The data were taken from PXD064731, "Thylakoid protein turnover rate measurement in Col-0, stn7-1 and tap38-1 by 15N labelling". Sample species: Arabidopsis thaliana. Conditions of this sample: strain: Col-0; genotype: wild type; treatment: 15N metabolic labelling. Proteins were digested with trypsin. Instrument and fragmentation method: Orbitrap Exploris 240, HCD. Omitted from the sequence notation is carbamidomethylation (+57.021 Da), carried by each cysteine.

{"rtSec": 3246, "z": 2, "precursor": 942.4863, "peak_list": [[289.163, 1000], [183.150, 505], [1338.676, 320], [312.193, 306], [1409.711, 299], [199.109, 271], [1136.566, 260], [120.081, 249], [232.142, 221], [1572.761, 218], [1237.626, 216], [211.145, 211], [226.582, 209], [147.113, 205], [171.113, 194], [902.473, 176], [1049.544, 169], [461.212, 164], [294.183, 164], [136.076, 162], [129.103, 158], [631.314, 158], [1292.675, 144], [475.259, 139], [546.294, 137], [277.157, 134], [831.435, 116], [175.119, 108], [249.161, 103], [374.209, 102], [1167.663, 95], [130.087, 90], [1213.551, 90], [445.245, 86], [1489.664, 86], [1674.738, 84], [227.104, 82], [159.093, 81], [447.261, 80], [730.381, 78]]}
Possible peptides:
* TPIYATTSFATVAVGN[+0.9840]NR [98%]
Modified residues: deamidation on N16
Formula: C83H130N22O28
Theoretical neutral mass: 1882.9425 Da
Precursor error: +8.3 ppm
Matched intensity: 80%
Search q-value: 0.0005
Order not shown by the fragments: T1-P2, A13-V14, G15-N16
Peak identities: y1 (175.12); y2 (289.16); y4 (461.21); y6 (631.31); y7 (730.38); y8 (831.44); y9 (902.47); y10 (1049.54); y11 (1136.57); y12 (1237.63); y13 (1338.68); y14 (1409.71); y15 (1572.76); b2 (199.11); b3 (312.19); b4 (475.26); b5 (546.29); b3-H2O (294.18); a2 (171.11); a4 (447.26); internal PI-CO (183.15); internal PI (211.15); internal IY-CO (249.16); internal IY (277.16); internal PIY (374.21); internal PIYA (445.25); imm F (120.08); imm Y (136.08)